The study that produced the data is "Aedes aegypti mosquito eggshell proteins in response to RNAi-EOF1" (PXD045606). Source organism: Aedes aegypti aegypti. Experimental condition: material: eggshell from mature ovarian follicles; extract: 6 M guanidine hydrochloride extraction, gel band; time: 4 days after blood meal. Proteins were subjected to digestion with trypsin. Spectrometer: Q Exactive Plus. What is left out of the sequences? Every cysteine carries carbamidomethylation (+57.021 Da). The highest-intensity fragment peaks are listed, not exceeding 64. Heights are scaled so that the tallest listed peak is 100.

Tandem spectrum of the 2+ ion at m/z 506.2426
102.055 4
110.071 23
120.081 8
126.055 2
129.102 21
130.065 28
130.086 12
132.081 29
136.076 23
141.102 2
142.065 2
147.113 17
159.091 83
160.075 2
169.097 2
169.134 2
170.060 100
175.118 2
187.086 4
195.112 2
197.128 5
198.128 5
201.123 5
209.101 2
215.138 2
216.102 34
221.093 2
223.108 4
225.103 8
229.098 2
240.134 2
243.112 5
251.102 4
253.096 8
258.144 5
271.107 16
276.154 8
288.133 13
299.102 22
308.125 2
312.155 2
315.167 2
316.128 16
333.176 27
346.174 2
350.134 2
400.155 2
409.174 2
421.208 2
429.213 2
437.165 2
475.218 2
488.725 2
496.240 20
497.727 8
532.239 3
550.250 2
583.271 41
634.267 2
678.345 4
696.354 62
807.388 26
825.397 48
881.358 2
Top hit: WELSYGEK (99%)
Formula: C47H66N10O15
Explained intensity: 58%
Bonds covered: 7 of 7
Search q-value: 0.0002
Measured neutral mass: 1010.471 Da
Residues the ladder does not order: none
Explained peaks: 147.113 [y1] | 276.154 [y2] | 333.176 [y3] | 496.240 [y4] | 583.271 [y5] | 696.354 [y6] | 825.397 [y7] | 316.128 [b2] | 429.213 [b3] | 129.102 [y1-H2O] | 130.086 [y1-NH3] | 258.144 [y2-H2O] | 315.167 [y3-H2O] | 678.345 [y6-H2O] | 807.388 [y7-H2O] | 288.133 [a2] | 497.727 [precursor-NH3²⁺] | 201.123 [int LS] | 221.093 [int YG] | 223.108 [int SY-CO] | 251.102 [int SY] | 308.125 [int SYG] | 350.134 [int YGE] | 421.208 [int LSYG] | 437.165 [int SYGE] | 102.055 [imm(E)] | 136.076 [imm(Y)] | 159.091 [imm(W)]